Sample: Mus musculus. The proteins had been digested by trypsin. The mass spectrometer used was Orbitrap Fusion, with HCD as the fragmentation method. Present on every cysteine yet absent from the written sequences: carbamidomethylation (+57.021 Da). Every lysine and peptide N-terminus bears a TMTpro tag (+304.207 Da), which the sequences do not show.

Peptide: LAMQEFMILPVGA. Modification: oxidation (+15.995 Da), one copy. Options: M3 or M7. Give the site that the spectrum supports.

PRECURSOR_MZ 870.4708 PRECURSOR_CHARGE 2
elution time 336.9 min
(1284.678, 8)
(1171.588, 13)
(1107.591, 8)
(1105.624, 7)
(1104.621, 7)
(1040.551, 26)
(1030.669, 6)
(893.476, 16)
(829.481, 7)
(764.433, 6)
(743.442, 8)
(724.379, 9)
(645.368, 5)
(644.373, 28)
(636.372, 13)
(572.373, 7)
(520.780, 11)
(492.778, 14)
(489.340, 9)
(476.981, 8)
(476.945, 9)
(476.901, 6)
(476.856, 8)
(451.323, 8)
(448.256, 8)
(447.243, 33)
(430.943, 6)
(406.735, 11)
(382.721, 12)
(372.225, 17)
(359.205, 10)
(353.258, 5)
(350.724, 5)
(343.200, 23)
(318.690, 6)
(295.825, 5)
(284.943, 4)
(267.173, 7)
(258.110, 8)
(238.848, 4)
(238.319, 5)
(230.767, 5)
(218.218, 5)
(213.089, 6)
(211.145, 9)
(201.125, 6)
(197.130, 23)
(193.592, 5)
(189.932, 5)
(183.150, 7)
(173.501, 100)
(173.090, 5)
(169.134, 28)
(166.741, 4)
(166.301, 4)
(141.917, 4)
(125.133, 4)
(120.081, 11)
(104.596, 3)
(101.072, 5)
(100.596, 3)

For b_3 at 636.372, b_5 at 893.476 and b_6 at 1040.551, M3 gives a match and placement on M7 gives none. Site = M3; peptide = LAM(ox)QEFMILPVGA.

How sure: 99%
Peak identities: 343.200 (y_4), 489.340 (b_2), 636.372 (b_3), 764.433 (b_4), 893.476 (b_5), 1040.551 (b_6), 1171.588 (b_7), 1284.678 (b_8), 572.373 (b_3-CH4SO), 829.481 (b_5-CH4SO), 1107.591 (b_7-CH4SO), 101.072 (Q immonium), 120.081 (F immonium)